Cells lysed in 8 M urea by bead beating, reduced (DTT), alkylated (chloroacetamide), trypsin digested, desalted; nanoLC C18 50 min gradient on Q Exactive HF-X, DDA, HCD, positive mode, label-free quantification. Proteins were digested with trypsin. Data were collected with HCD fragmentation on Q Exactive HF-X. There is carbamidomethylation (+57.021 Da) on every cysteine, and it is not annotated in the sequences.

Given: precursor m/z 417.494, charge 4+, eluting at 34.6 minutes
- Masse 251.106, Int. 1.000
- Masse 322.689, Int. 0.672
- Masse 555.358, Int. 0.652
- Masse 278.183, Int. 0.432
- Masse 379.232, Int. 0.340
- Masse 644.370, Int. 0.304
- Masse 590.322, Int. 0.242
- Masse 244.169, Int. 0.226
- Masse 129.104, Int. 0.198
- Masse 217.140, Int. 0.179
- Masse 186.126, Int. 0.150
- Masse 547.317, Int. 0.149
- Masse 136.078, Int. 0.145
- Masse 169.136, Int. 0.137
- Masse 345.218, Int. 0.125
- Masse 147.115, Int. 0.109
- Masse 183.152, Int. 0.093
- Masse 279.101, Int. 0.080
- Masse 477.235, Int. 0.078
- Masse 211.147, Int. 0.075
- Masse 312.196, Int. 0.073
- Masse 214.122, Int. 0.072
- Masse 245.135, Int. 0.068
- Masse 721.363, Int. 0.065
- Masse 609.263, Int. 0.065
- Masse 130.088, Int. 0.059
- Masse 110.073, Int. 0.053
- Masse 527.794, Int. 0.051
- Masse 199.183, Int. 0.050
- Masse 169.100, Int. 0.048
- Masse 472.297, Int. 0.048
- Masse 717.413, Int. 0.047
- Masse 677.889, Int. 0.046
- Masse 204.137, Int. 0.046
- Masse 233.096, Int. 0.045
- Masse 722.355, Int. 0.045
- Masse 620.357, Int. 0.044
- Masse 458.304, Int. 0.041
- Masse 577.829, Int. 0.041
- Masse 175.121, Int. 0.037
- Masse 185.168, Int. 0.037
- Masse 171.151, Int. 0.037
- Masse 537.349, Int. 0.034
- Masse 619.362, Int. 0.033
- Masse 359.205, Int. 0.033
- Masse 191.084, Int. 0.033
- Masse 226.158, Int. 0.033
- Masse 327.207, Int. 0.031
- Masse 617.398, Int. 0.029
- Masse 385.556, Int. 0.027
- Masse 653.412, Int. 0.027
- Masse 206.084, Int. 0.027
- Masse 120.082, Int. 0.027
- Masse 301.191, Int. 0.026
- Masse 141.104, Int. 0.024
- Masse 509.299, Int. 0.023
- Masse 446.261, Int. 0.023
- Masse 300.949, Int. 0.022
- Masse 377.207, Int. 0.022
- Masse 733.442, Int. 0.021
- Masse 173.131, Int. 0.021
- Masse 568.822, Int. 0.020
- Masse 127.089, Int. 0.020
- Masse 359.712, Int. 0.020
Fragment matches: 147.12 [y1 +K], 204.14 [y2 +G], 620.36 [y6], 717.41 [y7 +P], 359.21 [y7++], 509.30 [y10++ +TAK], 577.83 [y11++ +H], 385.56 [y11+++], 677.89 [y13++ +SI], 214.12 [b2 +VN], 129.10 [y1-H2O], 130.09 [y1-NH3], 327.21 [y7-CH4SO++], 568.82 [y11-H2O++], 186.13 [a2], 110.07 [immonium H]
Putative peptide: VNVSIHTAKPGM(+15.99)VIGK
Estimated confidence: 0.90
Modified residues: oxidation on M12
Molecular formula: C73H127N21O21S
Calculated mass: 1665.9236 Da
Backbone bonds with an ion: 8 of 15
Protein match: Small ribosomal subunit protein uS3 (rpsC, A0A1D2KUI7)
Protein's organism: Brochothrix thermosphacta